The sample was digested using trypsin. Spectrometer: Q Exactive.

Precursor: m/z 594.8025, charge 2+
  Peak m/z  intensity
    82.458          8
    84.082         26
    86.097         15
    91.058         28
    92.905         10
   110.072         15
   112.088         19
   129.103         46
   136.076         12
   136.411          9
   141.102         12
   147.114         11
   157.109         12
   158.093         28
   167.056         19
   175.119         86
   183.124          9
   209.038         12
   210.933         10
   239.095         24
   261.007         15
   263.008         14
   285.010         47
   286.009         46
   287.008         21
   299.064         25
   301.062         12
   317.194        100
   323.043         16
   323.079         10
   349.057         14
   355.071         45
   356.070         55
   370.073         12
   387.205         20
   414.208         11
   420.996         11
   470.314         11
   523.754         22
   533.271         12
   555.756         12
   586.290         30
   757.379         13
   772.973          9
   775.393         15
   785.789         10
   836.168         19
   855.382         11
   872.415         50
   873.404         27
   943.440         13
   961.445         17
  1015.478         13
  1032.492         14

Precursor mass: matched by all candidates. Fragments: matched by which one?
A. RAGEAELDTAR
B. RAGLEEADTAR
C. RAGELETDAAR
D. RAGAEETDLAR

RAGELETDAAR, candidate C.

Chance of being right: 99%
Assignments: 86.097 is imm L/I, 112.088 is imm R-17, 157.109 is y1-18, 158.093 is y1-17, 175.119 is y1, 317.194 is y3, 414.208 is b4, 533.271 is y5, 586.290 is parent-17^2, 757.379 is b7, 775.393 is y7, 855.382 is b8-17, 872.415 is b8, 943.440 is b9, 961.445 is y9, 1015.478 is y10-17, 1032.492 is y10